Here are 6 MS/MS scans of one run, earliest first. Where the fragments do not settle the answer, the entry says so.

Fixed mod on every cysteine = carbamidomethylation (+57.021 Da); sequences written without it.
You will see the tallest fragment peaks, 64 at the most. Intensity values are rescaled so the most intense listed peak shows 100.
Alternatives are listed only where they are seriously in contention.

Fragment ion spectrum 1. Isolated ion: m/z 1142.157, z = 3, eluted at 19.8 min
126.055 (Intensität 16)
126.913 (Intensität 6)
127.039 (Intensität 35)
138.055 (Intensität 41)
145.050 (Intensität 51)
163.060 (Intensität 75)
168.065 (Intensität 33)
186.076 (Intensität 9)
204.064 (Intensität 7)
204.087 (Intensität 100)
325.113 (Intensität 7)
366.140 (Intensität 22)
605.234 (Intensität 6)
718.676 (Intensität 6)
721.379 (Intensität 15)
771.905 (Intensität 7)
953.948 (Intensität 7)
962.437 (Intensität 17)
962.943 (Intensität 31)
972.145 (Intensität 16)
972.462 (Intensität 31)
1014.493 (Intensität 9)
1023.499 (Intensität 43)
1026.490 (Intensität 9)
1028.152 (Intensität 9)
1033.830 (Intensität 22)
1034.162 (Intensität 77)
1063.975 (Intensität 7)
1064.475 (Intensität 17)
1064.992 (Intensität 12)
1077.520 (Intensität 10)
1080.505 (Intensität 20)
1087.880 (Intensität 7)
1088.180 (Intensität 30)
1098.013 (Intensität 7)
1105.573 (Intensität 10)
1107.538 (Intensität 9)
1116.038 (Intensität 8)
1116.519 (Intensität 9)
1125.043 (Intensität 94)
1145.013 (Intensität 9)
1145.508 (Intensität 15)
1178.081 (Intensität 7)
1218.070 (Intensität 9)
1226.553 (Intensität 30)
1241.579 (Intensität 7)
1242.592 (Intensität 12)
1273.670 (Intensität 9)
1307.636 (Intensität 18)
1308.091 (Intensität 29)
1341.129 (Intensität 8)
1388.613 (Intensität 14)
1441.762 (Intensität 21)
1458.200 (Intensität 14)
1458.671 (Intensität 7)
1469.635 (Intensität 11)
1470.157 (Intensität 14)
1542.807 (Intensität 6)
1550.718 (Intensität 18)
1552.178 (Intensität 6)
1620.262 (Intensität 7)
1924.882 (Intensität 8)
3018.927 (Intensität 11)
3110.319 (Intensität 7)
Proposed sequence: N[+1378.4757]CSAATPAPAPAGPASHAELR
Probability correct: 90%
Calculated mass: 3423.4506 Da
Matched intensity: 36%
Source protein: Cartilage-associated protein (Crtap, Q9CYD3)
Protein positions: 86-106
Annotated peaks:
138.055,HexNAc fragment
168.065,HexNAc-2H2O
186.076,HexNAc-H2O
204.087,HexNAc
366.140,HexHexNAc
605.234,b6
721.379,y15^2
771.905,y16^2
1023.499,Y0^2
1105.573,y11
1125.043,Y1^2
1273.670,y13
1388.613,Y4^2
1441.762,y15
1469.635,Y5^2
1542.807,y16

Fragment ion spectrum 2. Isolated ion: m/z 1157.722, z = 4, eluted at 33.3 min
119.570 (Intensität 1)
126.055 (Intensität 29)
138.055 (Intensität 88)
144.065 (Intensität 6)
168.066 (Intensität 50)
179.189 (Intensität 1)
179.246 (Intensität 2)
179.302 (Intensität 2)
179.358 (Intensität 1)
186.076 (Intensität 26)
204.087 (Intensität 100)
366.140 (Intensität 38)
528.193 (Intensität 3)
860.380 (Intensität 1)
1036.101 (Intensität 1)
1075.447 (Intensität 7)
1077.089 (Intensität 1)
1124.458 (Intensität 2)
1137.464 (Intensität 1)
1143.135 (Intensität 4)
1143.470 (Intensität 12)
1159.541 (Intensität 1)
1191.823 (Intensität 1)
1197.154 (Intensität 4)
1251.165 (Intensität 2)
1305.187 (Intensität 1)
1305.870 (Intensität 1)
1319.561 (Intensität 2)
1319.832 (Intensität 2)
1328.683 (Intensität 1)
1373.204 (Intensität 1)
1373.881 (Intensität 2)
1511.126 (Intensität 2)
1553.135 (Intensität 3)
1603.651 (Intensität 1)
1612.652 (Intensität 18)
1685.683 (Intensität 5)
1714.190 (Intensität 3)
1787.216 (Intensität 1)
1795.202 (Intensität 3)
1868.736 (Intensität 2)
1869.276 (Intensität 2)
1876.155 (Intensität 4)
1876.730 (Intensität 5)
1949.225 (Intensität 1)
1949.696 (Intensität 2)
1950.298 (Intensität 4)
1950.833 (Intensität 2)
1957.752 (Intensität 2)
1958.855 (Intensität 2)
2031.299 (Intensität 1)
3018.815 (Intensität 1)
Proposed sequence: none found

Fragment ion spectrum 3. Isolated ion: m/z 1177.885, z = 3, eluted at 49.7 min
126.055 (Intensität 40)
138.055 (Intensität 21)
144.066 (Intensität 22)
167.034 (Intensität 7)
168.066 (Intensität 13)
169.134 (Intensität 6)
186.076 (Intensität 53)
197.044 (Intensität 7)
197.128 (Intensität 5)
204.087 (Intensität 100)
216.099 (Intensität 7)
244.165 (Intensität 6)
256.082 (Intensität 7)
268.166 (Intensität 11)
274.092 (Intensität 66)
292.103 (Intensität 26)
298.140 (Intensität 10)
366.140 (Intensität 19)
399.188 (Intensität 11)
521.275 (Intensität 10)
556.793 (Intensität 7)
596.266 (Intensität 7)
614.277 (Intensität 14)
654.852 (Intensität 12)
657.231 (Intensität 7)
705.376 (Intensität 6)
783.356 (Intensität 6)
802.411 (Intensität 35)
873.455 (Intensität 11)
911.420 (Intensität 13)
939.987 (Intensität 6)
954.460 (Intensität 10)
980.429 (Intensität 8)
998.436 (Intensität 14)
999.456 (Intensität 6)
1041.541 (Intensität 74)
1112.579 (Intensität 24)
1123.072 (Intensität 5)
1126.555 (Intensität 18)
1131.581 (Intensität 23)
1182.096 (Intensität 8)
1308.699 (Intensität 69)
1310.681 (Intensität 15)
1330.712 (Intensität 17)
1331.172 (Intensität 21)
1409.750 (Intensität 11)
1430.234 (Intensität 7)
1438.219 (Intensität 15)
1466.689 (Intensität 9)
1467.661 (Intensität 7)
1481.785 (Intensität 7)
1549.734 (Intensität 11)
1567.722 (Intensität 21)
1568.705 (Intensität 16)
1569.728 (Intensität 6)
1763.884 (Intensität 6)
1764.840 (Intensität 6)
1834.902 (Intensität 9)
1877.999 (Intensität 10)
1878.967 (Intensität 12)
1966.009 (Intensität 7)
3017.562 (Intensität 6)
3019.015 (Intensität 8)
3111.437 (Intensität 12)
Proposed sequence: SQPAETPEASPATQATPVAPAAPSITCPK plus O-linked sugar of composition HexNAc1Hex1NeuAc1 (+656.228 Da), site not determined
Probability correct: 90%
Annotated peaks:
138.055,HexNAc fragment
144.066,HexNAc fragment
168.066,HexNAc-2H2O
169.134,int PV-CO
186.076,HexNAc-H2O
197.128,int PV
204.087,HexNAc
216.099,b2
244.165,y2
268.166,int PVA
274.092,NeuAc-H2O
292.103,NeuAc
298.140,int PAE
366.140,HexHexNAc
399.188,int PAET
521.275,y10^2
556.793,y11^2
596.266,b6-H2O
614.277,b6
654.852,y13^2
657.231,HexHexNAcNeuAc
705.376,y14^2
802.411,y7
873.455,y8
911.420,b9
980.429,b10-H2O
998.436,b10
1041.541,y10
1112.579,y11
1123.072,y23-NH3^2
1131.581,y23^2
1182.096,y24^2
1308.699,y13
1409.750,y14
1438.219,Y0^2
1466.689,b15
1549.734,b16-H2O
1567.722,b16
1763.884,y18-NH3
1834.902,b19
1877.999,y19

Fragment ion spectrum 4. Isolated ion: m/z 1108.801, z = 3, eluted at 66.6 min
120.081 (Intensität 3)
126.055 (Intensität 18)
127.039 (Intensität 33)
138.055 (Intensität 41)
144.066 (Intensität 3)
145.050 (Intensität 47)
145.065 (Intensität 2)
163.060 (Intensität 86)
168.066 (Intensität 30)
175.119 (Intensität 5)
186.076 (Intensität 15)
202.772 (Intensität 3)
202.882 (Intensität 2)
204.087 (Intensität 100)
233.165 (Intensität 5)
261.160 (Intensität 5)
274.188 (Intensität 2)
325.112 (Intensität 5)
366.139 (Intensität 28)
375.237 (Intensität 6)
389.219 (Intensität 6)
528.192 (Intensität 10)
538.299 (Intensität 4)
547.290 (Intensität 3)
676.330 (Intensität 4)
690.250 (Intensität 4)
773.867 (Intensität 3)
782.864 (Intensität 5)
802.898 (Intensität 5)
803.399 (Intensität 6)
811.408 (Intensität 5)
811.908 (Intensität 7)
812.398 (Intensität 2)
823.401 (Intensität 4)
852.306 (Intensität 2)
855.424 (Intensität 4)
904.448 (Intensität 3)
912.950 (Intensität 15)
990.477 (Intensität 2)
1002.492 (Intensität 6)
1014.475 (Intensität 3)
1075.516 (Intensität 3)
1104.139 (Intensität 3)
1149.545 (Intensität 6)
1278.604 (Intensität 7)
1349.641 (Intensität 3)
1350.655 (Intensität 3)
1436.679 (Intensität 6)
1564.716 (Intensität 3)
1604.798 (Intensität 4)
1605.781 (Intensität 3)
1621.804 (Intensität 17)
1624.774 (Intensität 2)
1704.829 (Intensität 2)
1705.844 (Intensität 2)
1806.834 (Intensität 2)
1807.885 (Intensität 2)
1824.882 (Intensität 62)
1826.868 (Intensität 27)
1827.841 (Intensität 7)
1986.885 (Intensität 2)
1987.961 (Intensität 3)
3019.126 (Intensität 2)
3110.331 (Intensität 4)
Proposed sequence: FLQSAEFFN[+1702.5813]YTVR
Probability correct: 90%
Calculated mass: 3323.3750 Da
Matched intensity: 54%
Source protein: Multifunctional procollagen lysine hydroxylase and glycosyltransferase LH3 (Plod3, Q9R0E1)
Protein positions: 58-70
Annotated peaks:
120.081,imm F
138.055,HexNAc fragment
144.066,HexNAc fragment
168.066,HexNAc-2H2O
175.119,y1
186.076,HexNAc-H2O
204.087,HexNAc
233.165,a2
261.160,b2
274.188,y2
366.139,HexHexNAc
375.237,y3
389.219,b3
528.192,Hex2HexNAc
538.299,y4
547.290,b5
676.330,b6
811.408,Y0^2
811.908,Y0^2 13C
823.401,b7
912.950,Y1^2
1014.475,Y2^2
1075.516,y8
1621.804,Y0
1824.882,Y1

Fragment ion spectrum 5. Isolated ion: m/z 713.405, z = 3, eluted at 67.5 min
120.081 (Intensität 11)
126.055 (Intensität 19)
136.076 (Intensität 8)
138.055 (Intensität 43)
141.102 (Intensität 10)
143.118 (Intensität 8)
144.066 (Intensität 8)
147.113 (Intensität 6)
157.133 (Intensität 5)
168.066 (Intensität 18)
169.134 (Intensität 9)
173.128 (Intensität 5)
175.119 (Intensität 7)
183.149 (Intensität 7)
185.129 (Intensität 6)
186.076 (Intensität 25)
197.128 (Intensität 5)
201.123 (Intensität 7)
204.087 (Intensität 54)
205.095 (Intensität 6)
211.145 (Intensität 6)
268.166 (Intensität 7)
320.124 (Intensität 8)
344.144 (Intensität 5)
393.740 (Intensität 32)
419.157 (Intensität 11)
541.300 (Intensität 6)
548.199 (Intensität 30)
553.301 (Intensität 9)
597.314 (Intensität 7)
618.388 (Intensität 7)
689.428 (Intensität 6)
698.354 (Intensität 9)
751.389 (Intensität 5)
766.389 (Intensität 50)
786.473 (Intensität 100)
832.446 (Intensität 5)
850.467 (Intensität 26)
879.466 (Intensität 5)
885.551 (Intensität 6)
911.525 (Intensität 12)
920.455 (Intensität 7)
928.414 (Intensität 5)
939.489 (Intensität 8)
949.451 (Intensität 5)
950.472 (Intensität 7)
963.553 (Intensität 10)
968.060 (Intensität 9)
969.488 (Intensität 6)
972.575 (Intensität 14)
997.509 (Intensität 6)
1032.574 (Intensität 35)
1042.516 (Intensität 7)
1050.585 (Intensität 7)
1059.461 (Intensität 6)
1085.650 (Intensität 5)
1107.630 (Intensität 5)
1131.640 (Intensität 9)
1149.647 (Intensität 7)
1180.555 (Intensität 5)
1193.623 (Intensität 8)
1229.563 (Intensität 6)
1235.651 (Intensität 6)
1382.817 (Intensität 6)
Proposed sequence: IPPSSAPTVLSVPAGTTIVK + O-linked sugar of composition HexNAc1 (+203.079 Da) (site open)
Probability correct: 90%
Annotated peaks:
138.055,HexNAc fragment
144.066,HexNAc fragment
147.113,y1
168.066,HexNAc-2H2O
169.134,int VP-CO
173.128,int TV-CO
183.149,a2
186.076,HexNAc-H2O
197.128,int VP
201.123,int TV
204.087,HexNAc
211.145,b2
268.166,int VPA
393.740,y8^2
541.300,int PAGTTI
553.301,b6
618.388,y6
689.428,y7
751.389,b8
786.473,y8
832.446,b9-H2O
850.467,b9
885.551,y9
911.525,y19^2
963.553,b10
968.060,Y0^2
972.575,y10
1032.574,b11-H2O
1050.585,b11
1085.650,y11
1131.640,b12-H2O
1149.647,b12
1382.817,y14

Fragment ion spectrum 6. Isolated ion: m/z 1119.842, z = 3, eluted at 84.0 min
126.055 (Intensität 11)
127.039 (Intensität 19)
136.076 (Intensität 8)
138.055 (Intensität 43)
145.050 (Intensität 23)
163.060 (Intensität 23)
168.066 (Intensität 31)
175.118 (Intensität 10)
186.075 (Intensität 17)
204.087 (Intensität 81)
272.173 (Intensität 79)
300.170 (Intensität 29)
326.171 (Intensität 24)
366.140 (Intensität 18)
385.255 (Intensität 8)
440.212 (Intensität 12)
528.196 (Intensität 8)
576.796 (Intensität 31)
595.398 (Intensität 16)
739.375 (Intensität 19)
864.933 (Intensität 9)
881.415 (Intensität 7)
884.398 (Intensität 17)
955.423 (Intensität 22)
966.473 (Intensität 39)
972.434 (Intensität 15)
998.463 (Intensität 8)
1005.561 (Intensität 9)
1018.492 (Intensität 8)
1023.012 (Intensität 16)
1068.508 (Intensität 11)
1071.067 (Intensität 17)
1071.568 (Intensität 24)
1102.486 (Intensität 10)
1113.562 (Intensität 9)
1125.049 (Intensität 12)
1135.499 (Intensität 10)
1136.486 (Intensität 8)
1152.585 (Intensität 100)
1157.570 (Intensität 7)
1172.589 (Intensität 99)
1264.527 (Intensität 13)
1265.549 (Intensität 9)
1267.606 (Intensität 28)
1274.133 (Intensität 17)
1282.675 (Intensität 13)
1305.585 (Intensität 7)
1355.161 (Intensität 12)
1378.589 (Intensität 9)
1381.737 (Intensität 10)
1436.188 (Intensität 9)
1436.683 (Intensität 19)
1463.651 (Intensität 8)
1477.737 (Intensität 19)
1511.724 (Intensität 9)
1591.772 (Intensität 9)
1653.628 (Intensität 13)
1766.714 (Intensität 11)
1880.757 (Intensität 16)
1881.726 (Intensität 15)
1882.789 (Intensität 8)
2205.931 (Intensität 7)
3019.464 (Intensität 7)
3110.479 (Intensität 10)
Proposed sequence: LWLPVN[+1216.4229]LTWADLEDKDGR
Probability correct: 90%
Calculated mass: 3356.5182 Da
Matched intensity: 44%
Source protein: Ceramide synthase 2 (Cers2, Q924Z4)
Protein positions: 14-31
Annotated peaks:
138.055,HexNAc fragment
168.066,HexNAc-2H2O
175.118,y1
186.075,HexNAc-H2O
204.087,HexNAc
272.173,a2
300.170,b2
366.140,HexHexNAc
385.255,a3
528.196,Hex2HexNAc
864.933,y15^2
1018.492,y9
1071.067,Y0^2
1071.568,Y0^2 13C
1172.589,Y1^2
1274.133,Y2^2
1305.585,y11
1355.161,Y3^2
1436.188,Y4^2
1436.683,Y4^2 13C

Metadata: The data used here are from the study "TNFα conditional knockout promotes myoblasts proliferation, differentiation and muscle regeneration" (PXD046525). Sample organism: Mus musculus. Sample conditions: material: primary myoblasts; genotype: floxed control (Tnf flox); time: 2 days differentiation; extract: nuclear protein fraction. The proteins were cleaved with trypsin. Run on Orbitrap Exploris 480, fragmented with HCD.